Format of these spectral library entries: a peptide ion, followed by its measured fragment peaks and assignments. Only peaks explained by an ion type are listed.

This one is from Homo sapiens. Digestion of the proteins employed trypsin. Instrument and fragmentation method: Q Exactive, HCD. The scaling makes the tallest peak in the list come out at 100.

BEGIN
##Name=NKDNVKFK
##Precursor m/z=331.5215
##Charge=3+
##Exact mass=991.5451
peak m/z abundance Ion
1 72.081 40 V immonium
2 74.061 5 y1²⁺
3 84.081 92 K-NH3 immonium
4 87.056 19 a1
5 88.040 35 D immonium
6 101.108 4 K immonium
7 120.081 8 F immonium
8 129.102 100 y1-H2O
9 130.086 17 y1-NH3
10 147.113 30 y1
11 226.118 6 b2-NH3
12 294.181 14 y2
13 325.844 40 parent-NH3³⁺
14 358.172 2 b3
15 375.710 8 y6²⁺
16 422.280 8 y3
17 431.250 6 y7-NH3²⁺
18 439.760 17 y7²⁺
19 472.217 5 b4
20 554.258 4 b5-NH3
21 750.417 4 y6
END
Match probability: 99%